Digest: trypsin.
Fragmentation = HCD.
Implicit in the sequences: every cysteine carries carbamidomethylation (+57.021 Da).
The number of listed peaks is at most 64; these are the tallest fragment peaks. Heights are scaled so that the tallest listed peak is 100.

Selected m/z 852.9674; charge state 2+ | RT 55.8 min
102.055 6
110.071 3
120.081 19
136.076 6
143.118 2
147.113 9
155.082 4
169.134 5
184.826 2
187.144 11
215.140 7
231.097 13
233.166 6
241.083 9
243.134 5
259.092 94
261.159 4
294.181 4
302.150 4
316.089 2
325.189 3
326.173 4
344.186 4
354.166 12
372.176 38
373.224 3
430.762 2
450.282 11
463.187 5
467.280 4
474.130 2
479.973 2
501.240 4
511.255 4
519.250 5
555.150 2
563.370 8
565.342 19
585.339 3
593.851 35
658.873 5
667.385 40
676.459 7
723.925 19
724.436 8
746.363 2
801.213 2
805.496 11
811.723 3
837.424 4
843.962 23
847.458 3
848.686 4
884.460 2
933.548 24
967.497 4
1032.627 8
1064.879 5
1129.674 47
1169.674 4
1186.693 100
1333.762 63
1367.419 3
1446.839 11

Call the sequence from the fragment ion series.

The precursor at m/z 852.9674, charge 2+, has a neutral mass of 1703.920 Da.

With water plus a proton (19.018) as the starting point, the y ladder from the C-terminus reads:
y1 147.113: +128.095 = K
y2 294.181: +147.068 = F
y3 450.282: +156.101 = R
y4 563.370: +113.088 = L/I
y5 676.459: +113.089 = L/I
y6 805.496: +129.037 = E
y7 933.548: +128.052 = Q
y8 1032.627: +99.079 = V
y9 1129.674: +97.047 = P
y10 1186.693: +57.019 = G
y11 1333.762: +147.069 = F
y12 1446.839: +113.077 = L/I
End of the y ladder to MH+: 258.09 = a mass that would fit E + E

Reading the b ions from the N-terminus, with a proton (1.007) as the start:
b2 259.092: +258.085 = a mass that would fit E + E
b3 372.176: +113.084 = L/I
b4 519.250: +147.074 = F

From these steps alone: [258.085]LFGPVQELLRFK. I and L are not distinguished.

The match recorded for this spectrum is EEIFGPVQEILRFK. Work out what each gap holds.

- EE: calculated 258.085, observed 258.085
Whole peptide: calculated 1703.925 Da, measured 1703.920.

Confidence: confident, 99%
Ions assigned: a1+ = 102.06, Imm-F = 120.08, y1+ = 147.11, internal GP = 155.08, internal EI-CO = 215.14, a2+ = 231.10, internal IF-CO = 233.17, b2-H2O+ = 241.08, internal EI = 243.13, b2+ = 259.09, internal IF = 261.16, y2+ = 294.18, internal FGP = 302.15, internal PVQ = 325.19, a3+ = 344.19, b3-H2O+ = 354.17, b3+ = 372.18, y3+ = 450.28, y7++ = 467.28, b4-H2O+ = 501.24, b4+ = 519.25, y4+ = 563.37, y9++ = 565.34, y10-NH3++ = 585.34, y10++ = 593.85, y11-NH3++ = 658.87, y11++ = 667.39, y5+ = 676.46, y12++ = 723.93, y6+ = 805.50, parent-H2O++ = 843.96, y7+ = 933.55, y8+ = 1032.63, y9+ = 1129.67, y10-NH3+ = 1169.67, y10+ = 1186.69, y11+ = 1333.76, y12+ = 1446.84